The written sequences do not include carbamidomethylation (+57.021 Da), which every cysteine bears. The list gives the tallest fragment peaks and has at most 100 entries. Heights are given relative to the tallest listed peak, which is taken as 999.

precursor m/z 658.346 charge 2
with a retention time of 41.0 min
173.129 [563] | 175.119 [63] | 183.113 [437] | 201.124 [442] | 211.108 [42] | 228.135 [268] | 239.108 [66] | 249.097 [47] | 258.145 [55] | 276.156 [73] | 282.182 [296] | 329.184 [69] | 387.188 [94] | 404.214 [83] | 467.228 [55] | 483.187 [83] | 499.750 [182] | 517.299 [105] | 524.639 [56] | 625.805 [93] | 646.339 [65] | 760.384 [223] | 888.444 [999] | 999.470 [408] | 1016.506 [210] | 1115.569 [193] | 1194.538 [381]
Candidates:
- VTVQGANELQEK: 99%
Modified residues: none; Calculated monoisotopic mass: 1314.6779 Da; Intensity explained: 84%; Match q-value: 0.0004; Observed mass: 1314.677 Da
Peak annotations:
* 276.156 = y2
* 404.214 = y3
* 517.299 = y4
* 646.339 = y5
* 760.384 = y6
* 888.444 = y8
* 1016.506 = y9
* 1115.569 = y10
* 201.124 = b2
* 258.145 = y2-H2O
* 387.188 = y3-NH3
* 999.470 = y9-NH3
* 499.750 = y9-H2O 2+
* 183.113 = b2-H2O
* 282.182 = b3-H2O
* 173.129 = a2
* 228.135 = internal-VQ
* 329.184 = internal-TVQ

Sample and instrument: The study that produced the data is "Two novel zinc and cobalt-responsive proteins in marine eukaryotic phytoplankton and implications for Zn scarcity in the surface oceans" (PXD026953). Sample details: organism: Thalassiosira pseudonana; strain: CCMP1335; material: whole cells; treatment: cobalt added (no zinc); time: log phase; medium: EDTA-buffered trace metal seawater medium. enzyme=trypsin. Instrument for these spectra: Q Exactive.